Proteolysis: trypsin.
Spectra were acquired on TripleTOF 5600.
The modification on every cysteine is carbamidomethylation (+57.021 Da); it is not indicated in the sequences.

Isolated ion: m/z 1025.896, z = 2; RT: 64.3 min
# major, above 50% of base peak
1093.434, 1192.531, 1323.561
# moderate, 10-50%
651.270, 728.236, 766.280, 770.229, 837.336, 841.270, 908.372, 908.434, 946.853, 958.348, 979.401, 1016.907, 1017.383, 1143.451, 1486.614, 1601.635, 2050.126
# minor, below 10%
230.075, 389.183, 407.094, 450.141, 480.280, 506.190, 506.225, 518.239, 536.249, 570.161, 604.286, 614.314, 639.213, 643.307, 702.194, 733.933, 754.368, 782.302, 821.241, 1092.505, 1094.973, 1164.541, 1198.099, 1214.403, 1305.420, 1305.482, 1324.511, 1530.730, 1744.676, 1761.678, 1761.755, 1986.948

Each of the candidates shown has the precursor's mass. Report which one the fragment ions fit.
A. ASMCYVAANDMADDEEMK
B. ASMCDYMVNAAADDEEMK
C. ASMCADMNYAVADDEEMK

B. Count of matched b and y ions: 7 for A, 15 for B and 7 for C.

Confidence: confident
Marked peaks:
- 389.183: y3-H2O
- 450.141: b4
- 651.270: y5
- 728.236: b6
- 766.280: y6
- 837.336: y7
- 841.270: b7-H2O
- 908.372: y8
- 946.853: y16²⁺
- 958.348: b8
- 979.401: y9
- 1016.907: parent-H2O²⁺
- 1017.383: parent-NH3²⁺
- 1093.434: y10
- 1192.531: y11
- 1323.561: y12
- 1486.614: y13
- 1601.635: y14
- 1744.676: y15-NH3
- 1761.678: y15